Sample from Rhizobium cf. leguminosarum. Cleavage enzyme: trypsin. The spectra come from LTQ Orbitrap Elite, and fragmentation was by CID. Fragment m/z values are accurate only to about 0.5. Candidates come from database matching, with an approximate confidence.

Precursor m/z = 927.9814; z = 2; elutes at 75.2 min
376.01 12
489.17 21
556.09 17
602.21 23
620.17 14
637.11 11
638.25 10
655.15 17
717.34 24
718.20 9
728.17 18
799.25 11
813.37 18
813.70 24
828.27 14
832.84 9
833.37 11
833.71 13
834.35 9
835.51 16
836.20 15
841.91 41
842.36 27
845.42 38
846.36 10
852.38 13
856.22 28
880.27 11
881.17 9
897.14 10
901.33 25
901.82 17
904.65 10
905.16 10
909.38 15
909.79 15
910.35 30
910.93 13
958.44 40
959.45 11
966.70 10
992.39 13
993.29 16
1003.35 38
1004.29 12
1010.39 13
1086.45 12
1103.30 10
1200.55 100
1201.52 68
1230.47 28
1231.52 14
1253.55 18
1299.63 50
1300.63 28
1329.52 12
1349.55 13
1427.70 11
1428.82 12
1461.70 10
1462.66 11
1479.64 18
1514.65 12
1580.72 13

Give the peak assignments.
376.01 y(3)
489.17 y(4)
602.21 y(5)
717.34 y(6)
845.42 y(7)
958.44 y(8)
1086.45 y(9)
1200.55 y(10)
1299.63 y(11)
1427.70 y(12)
813.37 y(14)++
841.91 y(15)++
556.09 b(6)
655.15 b(7)
1010.39 b(10)
1253.55 b(12)
1479.64 b(14)
1580.72 b(15)
637.11 b(7)-H2O
880.27 b(9)-NH3
992.39 b(10)-H2O
993.29 b(10)-NH3
1349.55 b(13)-NH3
1461.70 b(14)-H2O
1462.66 b(14)-NH3
718.20 y(6) isotope
846.36 y(7) isotope
959.45 y(8) isotope
1201.52 y(10) isotope
1300.63 y(11) isotope
1428.82 y(12) isotope

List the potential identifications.
GDGPTQVNQIQDLLTQK
Certainty: 99%

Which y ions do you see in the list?
y3, y4, y5, y6, y7, y8, y9, y10, y11, y12, y14 and y15.

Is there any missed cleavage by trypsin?
No, none.

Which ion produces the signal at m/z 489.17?
Ion: y(4). m/z: 489.17. Corresponds to the last 4 residues (LTQK), charge 1+.

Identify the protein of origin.
Sugar ABC transporter substrate-binding protein (BA011_09000, A0A1B1C815, Rhizobium leguminosarum), residues 66 to 82; the same sequence is also encoded elsewhere (other genes: 12).